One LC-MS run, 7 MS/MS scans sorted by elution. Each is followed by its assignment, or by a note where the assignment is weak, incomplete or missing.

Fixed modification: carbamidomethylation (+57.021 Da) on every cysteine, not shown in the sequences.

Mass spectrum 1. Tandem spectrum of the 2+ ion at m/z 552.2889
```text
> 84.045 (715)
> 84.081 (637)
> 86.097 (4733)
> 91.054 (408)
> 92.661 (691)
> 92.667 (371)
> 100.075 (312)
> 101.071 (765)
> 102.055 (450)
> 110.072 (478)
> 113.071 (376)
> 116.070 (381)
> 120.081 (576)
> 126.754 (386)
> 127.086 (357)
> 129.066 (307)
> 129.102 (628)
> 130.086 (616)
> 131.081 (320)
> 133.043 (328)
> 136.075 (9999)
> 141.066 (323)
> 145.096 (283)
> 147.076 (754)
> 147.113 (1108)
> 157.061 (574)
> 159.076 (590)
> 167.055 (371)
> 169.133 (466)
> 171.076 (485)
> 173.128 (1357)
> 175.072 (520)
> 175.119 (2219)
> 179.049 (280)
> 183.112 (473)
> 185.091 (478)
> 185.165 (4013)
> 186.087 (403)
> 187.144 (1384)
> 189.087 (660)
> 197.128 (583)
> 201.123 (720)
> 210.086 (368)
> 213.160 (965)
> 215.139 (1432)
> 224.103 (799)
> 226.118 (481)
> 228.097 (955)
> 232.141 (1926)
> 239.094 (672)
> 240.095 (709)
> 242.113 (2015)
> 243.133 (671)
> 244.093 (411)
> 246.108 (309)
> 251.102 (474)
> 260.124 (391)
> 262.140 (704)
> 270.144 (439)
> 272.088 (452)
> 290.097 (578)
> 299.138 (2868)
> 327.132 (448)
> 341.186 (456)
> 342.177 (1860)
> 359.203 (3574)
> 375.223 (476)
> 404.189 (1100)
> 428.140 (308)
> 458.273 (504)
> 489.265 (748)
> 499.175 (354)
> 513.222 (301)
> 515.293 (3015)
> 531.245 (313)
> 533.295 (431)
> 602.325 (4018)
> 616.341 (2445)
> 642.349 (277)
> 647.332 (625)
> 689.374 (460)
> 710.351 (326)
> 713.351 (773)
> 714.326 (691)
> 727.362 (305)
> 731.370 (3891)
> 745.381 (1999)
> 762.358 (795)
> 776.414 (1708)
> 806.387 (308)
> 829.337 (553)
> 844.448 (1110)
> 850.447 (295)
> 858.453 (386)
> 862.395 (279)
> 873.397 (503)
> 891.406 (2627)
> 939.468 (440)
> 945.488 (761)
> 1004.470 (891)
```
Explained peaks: nothing assigned
Ranking: unassigned
Neutral mass: 1102.563 Da

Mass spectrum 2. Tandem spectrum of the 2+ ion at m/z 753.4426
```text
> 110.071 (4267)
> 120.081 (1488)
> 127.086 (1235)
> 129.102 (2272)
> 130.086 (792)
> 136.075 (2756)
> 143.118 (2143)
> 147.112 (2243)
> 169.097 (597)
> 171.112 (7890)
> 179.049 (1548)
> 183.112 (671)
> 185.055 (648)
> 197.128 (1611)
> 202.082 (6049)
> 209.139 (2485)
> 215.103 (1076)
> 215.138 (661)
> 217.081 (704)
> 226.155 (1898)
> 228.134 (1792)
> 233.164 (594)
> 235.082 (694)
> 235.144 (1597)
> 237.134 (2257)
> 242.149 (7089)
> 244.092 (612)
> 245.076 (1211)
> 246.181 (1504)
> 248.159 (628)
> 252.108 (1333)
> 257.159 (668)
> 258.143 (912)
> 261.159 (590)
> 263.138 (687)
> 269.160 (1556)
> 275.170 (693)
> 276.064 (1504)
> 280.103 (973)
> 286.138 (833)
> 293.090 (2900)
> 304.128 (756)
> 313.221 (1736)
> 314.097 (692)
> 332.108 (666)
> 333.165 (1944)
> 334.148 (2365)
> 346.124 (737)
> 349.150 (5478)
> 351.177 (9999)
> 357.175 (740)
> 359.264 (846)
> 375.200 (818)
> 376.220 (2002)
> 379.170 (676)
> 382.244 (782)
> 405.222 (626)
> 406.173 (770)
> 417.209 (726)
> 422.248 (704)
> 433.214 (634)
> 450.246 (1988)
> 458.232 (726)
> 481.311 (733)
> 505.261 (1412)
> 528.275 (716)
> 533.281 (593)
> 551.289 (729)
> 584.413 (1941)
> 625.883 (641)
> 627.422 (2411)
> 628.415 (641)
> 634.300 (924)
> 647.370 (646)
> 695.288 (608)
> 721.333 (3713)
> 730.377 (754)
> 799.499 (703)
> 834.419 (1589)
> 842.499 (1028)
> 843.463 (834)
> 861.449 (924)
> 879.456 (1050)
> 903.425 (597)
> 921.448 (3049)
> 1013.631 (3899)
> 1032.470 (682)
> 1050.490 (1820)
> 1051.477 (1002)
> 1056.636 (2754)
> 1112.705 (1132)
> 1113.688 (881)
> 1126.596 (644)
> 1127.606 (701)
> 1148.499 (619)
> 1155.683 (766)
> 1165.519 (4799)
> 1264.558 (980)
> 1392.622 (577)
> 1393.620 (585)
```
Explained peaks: y1 147.112 | y2 246.181 | y3 359.264 | y5 627.422 | y7 842.499 | y9 1056.636 | b3 351.177 | b4 450.246 | b5 551.289 | b8 879.456 | y1-H2O 129.102 | y1-NH3 130.086 | b3-H2O 333.165 | b3-NH3 334.148 | b4-NH3 433.214 | b5-H2O 533.281 | b8-H2O 861.449 | a4 422.248 | int(PK[+43.0058]I) 382.244 | int(PK[+43.0058]IV) 481.311 | imm H 110.071
Ranking:
* VNHVTLSQPK[+43.0058]IVK | 90%
Calculated monoisotopic mass: 1504.8726 Da | Error: -1.3 ppm | Backbone bonds with an ion: 8 of 12 | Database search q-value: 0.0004 | Taxon: Homo sapiens | Neutral mass: 1504.871 Da

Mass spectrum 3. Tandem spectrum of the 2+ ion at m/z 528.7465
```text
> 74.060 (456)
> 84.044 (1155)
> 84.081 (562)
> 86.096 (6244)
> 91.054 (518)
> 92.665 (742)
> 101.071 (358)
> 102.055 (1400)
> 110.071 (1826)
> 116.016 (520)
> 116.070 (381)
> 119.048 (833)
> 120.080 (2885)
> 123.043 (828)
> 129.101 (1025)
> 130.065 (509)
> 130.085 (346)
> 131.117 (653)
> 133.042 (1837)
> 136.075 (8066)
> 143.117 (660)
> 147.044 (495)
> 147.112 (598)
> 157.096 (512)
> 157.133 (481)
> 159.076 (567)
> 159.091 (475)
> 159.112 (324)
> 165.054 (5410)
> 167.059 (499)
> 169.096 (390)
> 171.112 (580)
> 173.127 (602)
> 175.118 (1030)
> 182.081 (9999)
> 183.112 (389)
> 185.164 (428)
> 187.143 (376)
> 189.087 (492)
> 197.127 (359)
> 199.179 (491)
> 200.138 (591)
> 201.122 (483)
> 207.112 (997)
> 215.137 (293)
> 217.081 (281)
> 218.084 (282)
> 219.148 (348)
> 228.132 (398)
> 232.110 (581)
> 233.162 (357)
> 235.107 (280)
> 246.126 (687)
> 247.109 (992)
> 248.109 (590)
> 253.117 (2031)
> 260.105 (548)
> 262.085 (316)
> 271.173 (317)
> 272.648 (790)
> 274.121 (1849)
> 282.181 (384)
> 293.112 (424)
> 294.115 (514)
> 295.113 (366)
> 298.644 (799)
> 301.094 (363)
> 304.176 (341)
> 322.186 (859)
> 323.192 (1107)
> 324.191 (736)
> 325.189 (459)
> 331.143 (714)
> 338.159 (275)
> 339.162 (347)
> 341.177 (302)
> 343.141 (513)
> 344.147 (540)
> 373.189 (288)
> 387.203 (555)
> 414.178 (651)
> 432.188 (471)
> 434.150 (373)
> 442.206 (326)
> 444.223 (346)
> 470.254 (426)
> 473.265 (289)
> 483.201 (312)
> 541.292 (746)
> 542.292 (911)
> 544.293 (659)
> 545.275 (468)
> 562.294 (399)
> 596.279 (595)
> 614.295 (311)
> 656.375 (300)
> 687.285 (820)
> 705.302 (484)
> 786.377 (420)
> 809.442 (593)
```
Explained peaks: y1 182.081 | y2 253.117 | b2 274.121 | b3 387.203 | b4 444.223 | b5 545.275 | b6 705.302 | y2-H2O 235.107 | b6-H2O 687.285 | a2 246.126 | int(CLG) 331.143 | int(CLGT) 432.188 | imm T 74.060 | imm L/I 86.096 | imm C(cam) 133.042 | imm Y 136.075
Ranking:
* LCLGTCVAY | 99%
Calculated monoisotopic mass: 1055.4780 Da | Error: +0.4 ppm | Backbone bonds with an ion: 7 of 8 | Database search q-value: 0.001 | Taxon: Homo sapiens | Neutral mass: 1055.478 Da

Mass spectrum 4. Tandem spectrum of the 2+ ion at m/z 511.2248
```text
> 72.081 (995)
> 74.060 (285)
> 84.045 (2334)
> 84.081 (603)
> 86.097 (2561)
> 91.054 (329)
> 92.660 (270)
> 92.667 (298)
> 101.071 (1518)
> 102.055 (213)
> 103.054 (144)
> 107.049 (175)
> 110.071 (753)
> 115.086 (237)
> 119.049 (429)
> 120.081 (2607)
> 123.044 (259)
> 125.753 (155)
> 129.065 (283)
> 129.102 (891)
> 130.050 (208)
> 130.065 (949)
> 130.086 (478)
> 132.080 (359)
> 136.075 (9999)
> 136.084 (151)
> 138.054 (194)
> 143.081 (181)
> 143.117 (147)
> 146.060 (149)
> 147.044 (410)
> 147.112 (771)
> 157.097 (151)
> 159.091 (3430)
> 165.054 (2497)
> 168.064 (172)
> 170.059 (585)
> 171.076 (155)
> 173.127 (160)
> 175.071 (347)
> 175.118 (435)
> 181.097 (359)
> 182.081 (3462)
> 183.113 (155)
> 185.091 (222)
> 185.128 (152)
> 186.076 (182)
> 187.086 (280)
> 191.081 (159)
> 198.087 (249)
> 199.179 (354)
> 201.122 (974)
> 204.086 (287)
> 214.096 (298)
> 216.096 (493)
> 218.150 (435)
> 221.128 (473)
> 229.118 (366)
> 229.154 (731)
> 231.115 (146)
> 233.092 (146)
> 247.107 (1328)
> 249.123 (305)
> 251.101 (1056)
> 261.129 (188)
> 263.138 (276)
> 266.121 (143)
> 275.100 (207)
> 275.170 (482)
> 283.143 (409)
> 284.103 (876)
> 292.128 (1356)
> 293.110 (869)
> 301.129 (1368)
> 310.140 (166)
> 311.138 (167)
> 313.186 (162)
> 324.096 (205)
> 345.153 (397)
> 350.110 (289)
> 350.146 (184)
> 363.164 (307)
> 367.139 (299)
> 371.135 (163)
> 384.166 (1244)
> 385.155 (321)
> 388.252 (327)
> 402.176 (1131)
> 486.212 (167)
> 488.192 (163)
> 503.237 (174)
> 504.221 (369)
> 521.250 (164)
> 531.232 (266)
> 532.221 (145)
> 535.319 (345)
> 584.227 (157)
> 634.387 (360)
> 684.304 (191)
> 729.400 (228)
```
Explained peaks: y1 182.081 | y2 310.140 | b2 301.129 | b3 402.176 | y2-H2O 292.128 | y2-NH3 293.110 | b2-NH3 284.103 | b3-H2O 384.166 | b3-NH3 385.155 | b4-H2O 531.232 | b4-NH3 532.221 | int(NT-H2O) 198.087 | int(NT) 216.096 | int(TF-CO) 221.128 | int(TF-H2O) 231.115 | int(TF) 249.123 | int(FY-CO) 283.143 | int(FY) 311.138 | int(NTF-H2O) 345.153 | int(NTF) 363.164 | imm T 74.060 | imm Q-NH3 84.045 | imm Q 101.071 | imm F 120.081 | imm Y 136.075 | imm W 159.091
Ranking:
* WNTFYQY | 85%
Calculated monoisotopic mass: 1020.4341 Da | Error: +0.9 ppm | Backbone bonds with an ion: 4 of 6 | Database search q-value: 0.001 | Taxon: Homo sapiens | Neutral mass: 1020.435 Da

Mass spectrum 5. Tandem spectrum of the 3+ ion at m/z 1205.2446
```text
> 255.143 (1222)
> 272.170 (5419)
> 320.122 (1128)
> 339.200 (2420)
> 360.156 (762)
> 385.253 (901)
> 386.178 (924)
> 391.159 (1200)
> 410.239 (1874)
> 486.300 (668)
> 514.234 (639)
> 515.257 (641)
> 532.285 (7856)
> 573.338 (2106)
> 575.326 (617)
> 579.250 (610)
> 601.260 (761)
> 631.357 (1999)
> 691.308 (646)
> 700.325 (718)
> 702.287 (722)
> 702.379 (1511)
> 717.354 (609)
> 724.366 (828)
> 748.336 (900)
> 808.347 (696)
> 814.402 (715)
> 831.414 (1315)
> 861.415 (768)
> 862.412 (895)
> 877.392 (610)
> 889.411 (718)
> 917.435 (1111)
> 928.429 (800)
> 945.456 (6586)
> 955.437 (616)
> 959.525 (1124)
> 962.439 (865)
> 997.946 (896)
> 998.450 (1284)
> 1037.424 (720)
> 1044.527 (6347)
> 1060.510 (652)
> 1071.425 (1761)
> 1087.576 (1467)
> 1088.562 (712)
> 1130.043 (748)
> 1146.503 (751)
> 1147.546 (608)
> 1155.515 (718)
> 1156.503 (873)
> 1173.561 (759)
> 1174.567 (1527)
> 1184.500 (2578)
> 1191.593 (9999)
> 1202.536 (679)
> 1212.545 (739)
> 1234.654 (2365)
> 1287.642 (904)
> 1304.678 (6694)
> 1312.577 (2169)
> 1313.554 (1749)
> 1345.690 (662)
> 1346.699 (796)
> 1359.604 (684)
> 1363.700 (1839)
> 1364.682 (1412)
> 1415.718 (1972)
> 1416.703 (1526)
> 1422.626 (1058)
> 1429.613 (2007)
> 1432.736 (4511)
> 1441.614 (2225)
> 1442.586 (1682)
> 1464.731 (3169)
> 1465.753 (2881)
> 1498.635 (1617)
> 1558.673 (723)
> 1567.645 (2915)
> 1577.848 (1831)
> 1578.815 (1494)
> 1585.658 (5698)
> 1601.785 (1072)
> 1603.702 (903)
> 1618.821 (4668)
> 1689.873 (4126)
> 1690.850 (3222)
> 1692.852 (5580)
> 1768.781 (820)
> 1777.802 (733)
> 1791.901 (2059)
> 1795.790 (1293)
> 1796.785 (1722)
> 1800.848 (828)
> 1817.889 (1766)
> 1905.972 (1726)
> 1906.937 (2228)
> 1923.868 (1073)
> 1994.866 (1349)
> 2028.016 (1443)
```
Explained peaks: y2 272.170 | y3 385.253 | y4 486.300 | y5 573.338 | y6 702.379 | y7 831.414 | y8 945.456 | y9 1044.527 | y10 1191.593 | y11 1304.678 | y12 1432.736 | y13 1618.821 | y14 1689.873 | y15 1817.889 | y17 2028.016 | b6 702.287 | b11 1202.536 | b12 1313.554 | b13 1442.586 | b17 1796.785 | b19(2+) 998.450 | b21(2+) 1155.515 | y2-NH3 255.143 | y7-NH3 814.402 | y8-NH3 928.429 | y10-H2O 1173.561 | y10-NH3 1174.567 | y11-NH3 1287.642 | y12-NH3 1415.718 | y13-NH3 1601.785 | y15-NH3 1800.848 | b10-H2O 1071.425 | b11-H2O 1184.500 | b21-H2O(2+) 1146.503 | a17 1768.781 | int(PIQ) 339.200 | int(QAW) 386.178 | int(PIQA) 410.239 | int(QAWQ) 514.234
Ranking:
* YLCGAHSDGQLQ[-17.0265]EGSPIQAWQLFVNEESTIPR | 70%
Neutral mass: 3612.712 Da

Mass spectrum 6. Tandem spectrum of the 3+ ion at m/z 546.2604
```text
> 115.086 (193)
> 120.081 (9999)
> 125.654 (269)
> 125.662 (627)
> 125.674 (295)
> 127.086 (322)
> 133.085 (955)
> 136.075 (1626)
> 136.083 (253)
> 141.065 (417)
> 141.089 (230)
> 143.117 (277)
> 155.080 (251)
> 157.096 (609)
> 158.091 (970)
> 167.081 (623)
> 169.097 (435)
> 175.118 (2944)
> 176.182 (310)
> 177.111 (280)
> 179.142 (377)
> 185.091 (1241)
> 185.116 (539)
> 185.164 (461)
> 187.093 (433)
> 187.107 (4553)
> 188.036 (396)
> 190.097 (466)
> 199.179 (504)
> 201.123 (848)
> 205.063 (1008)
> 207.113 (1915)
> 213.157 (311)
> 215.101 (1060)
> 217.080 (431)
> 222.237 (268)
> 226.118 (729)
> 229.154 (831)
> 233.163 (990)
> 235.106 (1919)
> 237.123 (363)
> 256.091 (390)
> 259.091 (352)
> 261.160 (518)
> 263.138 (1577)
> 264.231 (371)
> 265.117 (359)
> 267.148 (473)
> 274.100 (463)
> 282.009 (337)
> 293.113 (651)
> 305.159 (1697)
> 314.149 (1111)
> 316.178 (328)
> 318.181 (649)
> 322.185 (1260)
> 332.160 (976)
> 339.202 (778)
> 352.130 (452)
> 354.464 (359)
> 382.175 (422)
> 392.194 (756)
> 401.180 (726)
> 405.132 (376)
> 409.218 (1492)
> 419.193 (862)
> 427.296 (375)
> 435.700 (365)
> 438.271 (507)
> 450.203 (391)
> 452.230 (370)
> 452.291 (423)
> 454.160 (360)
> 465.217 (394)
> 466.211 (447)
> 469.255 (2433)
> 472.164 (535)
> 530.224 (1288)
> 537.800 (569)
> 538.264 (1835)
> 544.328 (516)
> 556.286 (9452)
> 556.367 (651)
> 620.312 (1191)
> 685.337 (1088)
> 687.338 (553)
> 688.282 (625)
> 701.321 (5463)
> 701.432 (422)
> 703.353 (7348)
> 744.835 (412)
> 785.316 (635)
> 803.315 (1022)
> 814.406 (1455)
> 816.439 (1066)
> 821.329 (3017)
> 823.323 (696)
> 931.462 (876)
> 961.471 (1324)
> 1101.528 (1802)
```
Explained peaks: y1 175.118 | y2 322.185 | y3 469.255 | y4 556.286 | y5 703.353 | y6 816.439 | y7 931.462 | b2 185.091 | b3 332.160 | b4 419.193 | b8 821.329 | y1-NH3 158.091 | y2-NH3 305.159 | y3-NH3 452.230 | y5-H2O 685.337 | b2-H2O 167.081 | b3-H2O 314.149 | b4-H2O 401.180 | b5-H2O 530.224 | b8-H2O 803.315 | a2 157.096 | int(SF-CO) 207.113 | int(SE) 217.080 | int(LF-CO) 233.163 | int(SF) 235.106 | int(SEG-H2O) 256.091 | int(LF) 261.160 | int(SEG) 274.100 | int(FSF) 382.175 | imm F 120.081
Ranking:
* PSFSEGTDLFSFFR | 99%
Calculated monoisotopic mass: 1635.7569 Da | Error: +1.5 ppm | Backbone bonds with an ion: 10 of 13 | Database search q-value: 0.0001 | Taxon: Homo sapiens | Neutral mass: 1635.759 Da

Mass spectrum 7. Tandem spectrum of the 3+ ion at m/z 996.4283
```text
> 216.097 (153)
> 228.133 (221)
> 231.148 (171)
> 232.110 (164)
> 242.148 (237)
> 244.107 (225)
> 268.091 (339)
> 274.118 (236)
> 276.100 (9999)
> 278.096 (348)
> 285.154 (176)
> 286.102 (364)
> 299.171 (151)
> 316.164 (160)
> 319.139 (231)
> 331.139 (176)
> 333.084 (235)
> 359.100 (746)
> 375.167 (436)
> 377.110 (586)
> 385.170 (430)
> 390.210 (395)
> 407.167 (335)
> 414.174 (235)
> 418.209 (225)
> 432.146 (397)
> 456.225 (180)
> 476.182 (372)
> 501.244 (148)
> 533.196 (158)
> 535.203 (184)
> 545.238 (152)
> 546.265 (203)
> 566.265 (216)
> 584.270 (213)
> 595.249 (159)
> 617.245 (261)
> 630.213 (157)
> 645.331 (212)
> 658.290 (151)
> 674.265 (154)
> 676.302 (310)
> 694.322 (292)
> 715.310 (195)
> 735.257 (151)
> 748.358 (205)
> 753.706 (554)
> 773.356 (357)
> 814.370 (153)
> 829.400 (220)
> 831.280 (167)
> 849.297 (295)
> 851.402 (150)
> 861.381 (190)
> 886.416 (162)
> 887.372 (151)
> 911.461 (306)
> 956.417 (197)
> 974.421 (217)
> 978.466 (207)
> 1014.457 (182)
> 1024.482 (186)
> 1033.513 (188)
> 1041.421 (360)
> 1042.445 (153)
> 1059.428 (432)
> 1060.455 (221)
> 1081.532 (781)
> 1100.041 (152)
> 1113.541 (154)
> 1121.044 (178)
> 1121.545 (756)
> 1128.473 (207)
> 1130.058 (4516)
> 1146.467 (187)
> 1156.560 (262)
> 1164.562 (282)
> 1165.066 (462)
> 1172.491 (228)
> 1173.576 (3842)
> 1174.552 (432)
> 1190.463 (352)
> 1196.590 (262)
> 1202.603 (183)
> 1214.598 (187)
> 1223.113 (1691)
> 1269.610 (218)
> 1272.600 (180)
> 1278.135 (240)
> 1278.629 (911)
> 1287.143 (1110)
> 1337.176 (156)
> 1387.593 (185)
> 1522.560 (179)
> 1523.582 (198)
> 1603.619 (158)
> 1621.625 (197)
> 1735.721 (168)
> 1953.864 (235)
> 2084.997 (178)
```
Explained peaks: y2 276.100 | y3 375.167 | y5 595.249 | b3 377.110 | b4 476.182 | b5 533.196 | b7 735.257 | b9 849.297 | b11 1059.428 | b12 1190.463 | b15 1522.560 | b16 1621.625 | b3-H2O 359.100 | b6-H2O 630.213 | b9-H2O 831.280 | b11-H2O 1041.421 | b16-H2O 1603.619 | int(QGV) 285.154 | int(LQG) 299.171 | int(SWG) 331.139 | int(CDG) 333.084 | int(WGY) 407.167
Ranking:
* DTCVGDSGGPLMCDGVLQGVTSWGYVPC | 90%
Calculated monoisotopic mass: 2986.2606 Da | Error: +0.8 ppm | Backbone bonds with an ion: 12 of 27 | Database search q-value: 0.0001 | Taxon: Homo sapiens | Neutral mass: 2986.263 Da

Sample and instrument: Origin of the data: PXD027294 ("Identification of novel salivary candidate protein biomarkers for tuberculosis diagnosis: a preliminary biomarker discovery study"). The origin of the sample is Homo sapiens. Saliva from people presenting with symptoms suggestive of tuberculosis was profiled by label-free shotgun proteomics to find candidate diagnostic protein biomarkers. Eleven confirmed TB cases were age-matched with eleven patients with other respiratory diseases, and pooled TB and non-TB samples were also run. Sample conditions: material: saliva. Digestion protease: trypsin. Fragment spectra were generated by HCD and measured on Q Exactive.